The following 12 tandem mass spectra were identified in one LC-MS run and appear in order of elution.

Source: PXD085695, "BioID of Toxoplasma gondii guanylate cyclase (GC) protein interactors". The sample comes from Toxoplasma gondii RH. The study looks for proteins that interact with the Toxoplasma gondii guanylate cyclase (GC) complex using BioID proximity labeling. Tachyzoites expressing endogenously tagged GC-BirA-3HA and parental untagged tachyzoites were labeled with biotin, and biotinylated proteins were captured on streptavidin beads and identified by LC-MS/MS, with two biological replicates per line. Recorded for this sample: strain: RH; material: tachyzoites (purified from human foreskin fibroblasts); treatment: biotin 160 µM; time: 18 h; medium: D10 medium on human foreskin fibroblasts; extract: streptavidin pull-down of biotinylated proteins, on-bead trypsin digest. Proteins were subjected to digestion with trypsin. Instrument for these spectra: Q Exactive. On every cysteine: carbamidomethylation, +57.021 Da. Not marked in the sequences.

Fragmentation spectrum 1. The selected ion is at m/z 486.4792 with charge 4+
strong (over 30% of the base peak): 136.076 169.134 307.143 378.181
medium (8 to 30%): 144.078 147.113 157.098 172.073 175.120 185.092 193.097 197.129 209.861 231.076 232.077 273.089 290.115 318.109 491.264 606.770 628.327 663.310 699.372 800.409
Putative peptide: NGYSPVIDCHTAHIACK - 99%
Elemental formula: C82H127N25O26S2
Calculated monoisotopic mass: 1941.8826 Da
Precursor neutral mass: 1941.888 Da
Annotated peaks: [(147.113, "y1"), (307.143, "y2"), (378.181, "y3"), (491.264, "y4"), (628.327, "y5"), (699.372, "y6"), (800.409, "y7"), (606.770, "y10++"), (663.310, "y11++"), (172.073, "b2"), (290.115, "y2-NH3"), (318.109, "b3-NH3"), (144.078, "a2"), (157.098, "int. SP-CO"), (169.134, "int. PV-CO"), (185.092, "int. SP"), (197.129, "int. PV"), (232.077, "int. AC"), (136.076, "Imm-Y")]

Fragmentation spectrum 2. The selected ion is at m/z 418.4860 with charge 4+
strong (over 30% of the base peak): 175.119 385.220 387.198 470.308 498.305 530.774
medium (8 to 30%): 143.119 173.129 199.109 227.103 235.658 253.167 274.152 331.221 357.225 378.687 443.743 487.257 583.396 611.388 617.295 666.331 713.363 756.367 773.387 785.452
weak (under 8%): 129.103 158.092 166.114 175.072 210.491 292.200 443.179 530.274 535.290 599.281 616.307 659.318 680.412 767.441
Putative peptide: IRDILSSLPESERR - 99%
Elemental formula: C70H123N23O24
Calculated monoisotopic mass: 1669.9111 Da
Precursor neutral mass: 1669.915 Da
Annotated peaks: [(175.119, "y1"), (331.221, "y2"), (166.114, "y2++"), (274.152, "y4++"), (773.387, "y6"), (387.198, "y6++"), (443.743, "y7++"), (487.257, "y8++"), (530.774, "y9++"), (385.220, "b3"), (498.305, "b4"), (611.388, "b5"), (785.452, "b7"), (158.092, "y1-NH3"), (530.274, "y4-NH3"), (659.318, "y5-NH3"), (756.367, "y6-NH3"), (378.687, "y6-NH3++"), (253.167, "b2-NH3"), (680.412, "b6-H2O"), (767.441, "b7-H2O"), (357.225, "a3"), (470.308, "a4"), (583.396, "a5"), (175.072, "int. SS"), (199.109, "int. PE-CO"), (227.103, "int. PE"), (443.179, "int. PESE"), (599.281, "int. PESER")]

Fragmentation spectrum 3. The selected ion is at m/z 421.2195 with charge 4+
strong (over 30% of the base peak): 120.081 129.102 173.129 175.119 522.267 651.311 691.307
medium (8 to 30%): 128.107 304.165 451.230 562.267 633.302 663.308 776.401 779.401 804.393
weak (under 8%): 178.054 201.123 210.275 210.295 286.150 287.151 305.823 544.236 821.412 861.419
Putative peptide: VFREEELKEAFER - 99%
Elemental formula: C75H116N20O24
Calculated monoisotopic mass: 1680.8471 Da
Precursor neutral mass: 1680.849 Da
Annotated peaks: [(175.119, "y1"), (304.165, "y2"), (451.230, "y3"), (522.267, "y4"), (651.311, "y5"), (779.401, "y6"), (286.150, "y2-H2O"), (633.302, "y5-H2O"), (544.236, "int. REEE"), (120.081, "Imm-F")]

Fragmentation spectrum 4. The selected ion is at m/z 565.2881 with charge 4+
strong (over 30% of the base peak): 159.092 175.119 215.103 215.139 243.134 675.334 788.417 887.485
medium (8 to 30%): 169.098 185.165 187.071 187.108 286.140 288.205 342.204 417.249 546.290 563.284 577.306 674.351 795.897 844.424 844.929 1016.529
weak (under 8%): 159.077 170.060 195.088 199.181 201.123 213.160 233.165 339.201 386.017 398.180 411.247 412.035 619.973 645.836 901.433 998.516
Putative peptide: VDAVWPGWGHASENPNLPRR - 90%
Elemental formula: C101H148N32O28
Calculated monoisotopic mass: 2257.1141 Da
Precursor neutral mass: 2257.123 Da
Annotated peaks: [(175.119, "y1"), (577.306, "y10++"), (645.836, "y11++"), (674.351, "y12++"), (795.897, "y14++"), (844.424, "y15++"), (563.284, "y15+++"), (215.103, "b2"), (286.140, "b3"), (411.247, "y3-NH3"), (187.108, "a2"), (398.180, "int. PGWG"), (159.092, "Imm-W"), (844.929, "y15++ 13C")]

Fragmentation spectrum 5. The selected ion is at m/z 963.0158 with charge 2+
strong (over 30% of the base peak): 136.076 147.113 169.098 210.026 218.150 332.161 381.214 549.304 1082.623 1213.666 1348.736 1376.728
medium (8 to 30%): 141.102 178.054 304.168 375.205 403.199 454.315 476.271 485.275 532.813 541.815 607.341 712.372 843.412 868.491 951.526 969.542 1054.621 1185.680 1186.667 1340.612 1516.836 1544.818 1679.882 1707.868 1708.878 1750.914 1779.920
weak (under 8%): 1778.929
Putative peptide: IAIRPTSETIMYPAYAK - 99%
Elemental formula: C88H141N21O25S
Calculated monoisotopic mass: 1924.0128 Da
Precursor neutral mass: 1924.017 Da
Annotated peaks: [(147.113, "y1"), (218.150, "y2"), (381.214, "y3"), (549.304, "y5"), (712.372, "y6"), (843.412, "y7"), (454.315, "b4"), (868.491, "b8"), (969.542, "b9"), (485.275, "b9++"), (1082.623, "b10"), (541.815, "b10++"), (1213.666, "b11"), (607.341, "b11++"), (1376.728, "b12"), (1544.818, "b14"), (1707.868, "b15"), (1778.929, "b16"), (951.526, "b9-H2O"), (476.271, "b9-H2O++"), (532.813, "b10-H2O++"), (1054.621, "a10"), (1348.736, "a12"), (1679.882, "a15"), (1750.914, "a16"), (141.102, "int. PA-CO"), (169.098, "int. PA"), (332.161, "int. YPA"), (403.199, "int. PAYA"), (136.076, "Imm-Y"), (1708.878, "b15 13C"), (1779.920, "b16 13C")]

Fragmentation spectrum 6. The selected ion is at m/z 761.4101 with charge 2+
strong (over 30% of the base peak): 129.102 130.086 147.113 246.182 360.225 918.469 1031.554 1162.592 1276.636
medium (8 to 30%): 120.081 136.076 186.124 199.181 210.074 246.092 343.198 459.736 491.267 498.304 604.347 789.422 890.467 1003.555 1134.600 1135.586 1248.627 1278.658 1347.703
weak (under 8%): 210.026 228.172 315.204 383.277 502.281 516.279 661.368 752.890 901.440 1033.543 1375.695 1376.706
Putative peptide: LLRDYQELMNVK - 99%
Elemental formula: C67H112N18O20S
Calculated monoisotopic mass: 1520.8021 Da
Precursor neutral mass: 1520.806 Da
Annotated peaks: [(147.113, "y1"), (246.182, "y2"), (360.225, "y3"), (491.267, "y4"), (604.347, "y5"), (383.277, "b3"), (498.304, "b4"), (661.368, "b5"), (789.422, "b6"), (918.469, "b7"), (459.736, "b7++"), (1031.554, "b8"), (516.279, "b8++"), (1162.592, "b9"), (1276.636, "b10"), (1375.695, "b11"), (129.102, "y1-H2O"), (130.086, "y1-NH3"), (228.172, "y2-H2O"), (343.198, "y3-NH3"), (901.440, "b7-NH3"), (199.181, "a2"), (1003.555, "a8"), (1134.600, "a9"), (1347.703, "a11"), (752.890, "parent-NH3++"), (246.092, "int. MN"), (136.076, "Imm-Y"), (1376.706, "b11 13C")]

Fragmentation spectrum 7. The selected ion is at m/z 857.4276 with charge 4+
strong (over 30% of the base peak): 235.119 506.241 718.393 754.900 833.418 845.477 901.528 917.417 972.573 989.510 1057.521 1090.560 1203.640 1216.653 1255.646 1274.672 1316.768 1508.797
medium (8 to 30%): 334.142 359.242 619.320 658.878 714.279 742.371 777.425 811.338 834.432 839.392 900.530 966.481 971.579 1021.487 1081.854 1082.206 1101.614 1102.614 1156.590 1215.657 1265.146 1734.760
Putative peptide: AIGDAGFEHPSEVQHETIPHAITGVDVLCQAK - 90%
Elemental formula: C149H232N42O49S
Calculated monoisotopic mass: 3425.6674 Da
Precursor neutral mass: 3425.681 Da
Annotated peaks: [(506.241, "y4"), (619.320, "y5"), (718.393, "y6"), (833.418, "y7"), (989.510, "y9"), (1090.560, "y10"), (1203.640, "y11"), (1274.672, "y12"), (1508.797, "y14"), (754.900, "y14++"), (1265.146, "y23++"), (334.142, "int. GFE")]

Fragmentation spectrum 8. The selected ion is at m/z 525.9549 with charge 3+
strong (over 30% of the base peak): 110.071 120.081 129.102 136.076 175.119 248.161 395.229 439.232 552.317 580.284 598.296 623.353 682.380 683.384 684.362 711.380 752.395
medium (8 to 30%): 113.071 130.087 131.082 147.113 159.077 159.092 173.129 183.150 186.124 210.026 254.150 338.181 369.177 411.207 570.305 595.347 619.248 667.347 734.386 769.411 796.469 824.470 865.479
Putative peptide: RGEGPTLIEALTYR - 99%
Elemental formula: C69H114N20O22
Calculated monoisotopic mass: 1574.8417 Da
Precursor neutral mass: 1574.843 Da
Annotated peaks: [(175.119, "y1"), (338.181, "y2"), (439.232, "y3"), (552.317, "y4"), (623.353, "y5"), (752.395, "y6"), (865.479, "y7"), (598.296, "b6"), (711.380, "b7"), (824.470, "b8"), (734.386, "y6-H2O"), (580.284, "b6-H2O"), (683.384, "a7"), (796.469, "a8"), (136.076, "Imm-Y")]

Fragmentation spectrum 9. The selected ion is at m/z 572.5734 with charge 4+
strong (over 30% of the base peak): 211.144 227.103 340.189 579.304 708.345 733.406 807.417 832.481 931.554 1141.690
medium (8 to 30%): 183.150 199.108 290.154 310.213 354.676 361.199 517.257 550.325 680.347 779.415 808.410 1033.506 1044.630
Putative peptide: GHRIDEVPELPLVVSEKLEK - 90%
Elemental formula: C102H171N27O32
Calculated monoisotopic mass: 2286.2583 Da
Precursor neutral mass: 2286.264 Da
Annotated peaks: [(733.406, "y6"), (832.481, "y7"), (931.554, "y8"), (1044.630, "y9"), (1141.690, "y10"), (579.304, "b5"), (290.154, "b5++"), (708.345, "b6"), (354.676, "b6++"), (807.417, "b7"), (1033.506, "b9"), (517.257, "b9++"), (680.347, "a6"), (779.415, "a7"), (183.150, "int. LP-CO"), (199.108, "int. PE-CO"), (211.144, "int. LP"), (227.103, "int. PE"), (310.213, "int. PLV"), (340.189, "int. PEL"), (550.325, "int. PELPL")]

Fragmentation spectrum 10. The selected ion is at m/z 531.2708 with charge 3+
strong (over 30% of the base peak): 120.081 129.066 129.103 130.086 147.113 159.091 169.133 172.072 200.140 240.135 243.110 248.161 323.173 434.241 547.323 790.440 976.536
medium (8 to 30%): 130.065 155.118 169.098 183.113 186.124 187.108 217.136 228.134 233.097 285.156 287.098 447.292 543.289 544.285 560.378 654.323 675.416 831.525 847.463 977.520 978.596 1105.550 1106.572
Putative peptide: AGNLMEWDKLWTK - 99%
Elemental formula: C73H110N18O20S
Calculated monoisotopic mass: 1590.7864 Da
Precursor neutral mass: 1590.791 Da
Annotated peaks: [(147.113, "y1"), (248.161, "y2"), (434.241, "y3"), (547.323, "y4"), (675.416, "y5"), (790.440, "y6"), (976.536, "y7"), (129.066, "b2"), (243.110, "b3"), (129.103, "y1-H2O"), (130.086, "y1-NH3"), (544.285, "y8-H2O++"), (285.156, "int. GNL"), (159.091, "Imm-W")]

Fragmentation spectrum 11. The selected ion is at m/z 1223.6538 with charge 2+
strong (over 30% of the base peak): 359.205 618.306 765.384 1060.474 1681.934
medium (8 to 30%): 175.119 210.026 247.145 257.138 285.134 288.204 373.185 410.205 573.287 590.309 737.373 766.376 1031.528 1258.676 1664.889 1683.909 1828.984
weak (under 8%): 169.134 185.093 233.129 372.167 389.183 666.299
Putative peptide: FVYAHFPINVNISGNGTVVEIR - 90%
Elemental formula: C113H172N30O31
Calculated monoisotopic mass: 2445.2805 Da
Precursor neutral mass: 2445.293 Da
Annotated peaks: [(175.119, "y1"), (288.204, "y2"), (1031.528, "y10"), (1258.676, "y12"), (1681.934, "y16"), (1828.984, "y17"), (247.145, "b2"), (410.205, "b3"), (618.306, "b5"), (765.384, "b6"), (1664.889, "y16-NH3"), (590.309, "a5"), (737.373, "a6"), (257.138, "int. HF-CO"), (285.134, "int. HF"), (372.167, "int. YAH")]

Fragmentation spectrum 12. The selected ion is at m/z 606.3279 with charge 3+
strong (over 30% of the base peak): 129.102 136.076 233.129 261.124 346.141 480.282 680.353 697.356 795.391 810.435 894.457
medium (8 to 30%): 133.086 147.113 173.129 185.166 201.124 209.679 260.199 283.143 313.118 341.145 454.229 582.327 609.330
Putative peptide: DLKPENLLVDAEGYLK - 99%
Elemental formula: C82H133N19O27
Calculated monoisotopic mass: 1815.9618 Da
Precursor neutral mass: 1815.962 Da
Annotated peaks: [(147.113, "y1"), (260.199, "y2"), (480.282, "y4"), (609.330, "y5"), (680.353, "y6"), (795.391, "y7"), (894.457, "y8"), (697.356, "b6"), (810.435, "b7"), (129.102, "y1-H2O"), (201.124, "a2"), (341.145, "int. PEN"), (454.229, "int. PENL"), (136.076, "Imm-Y")]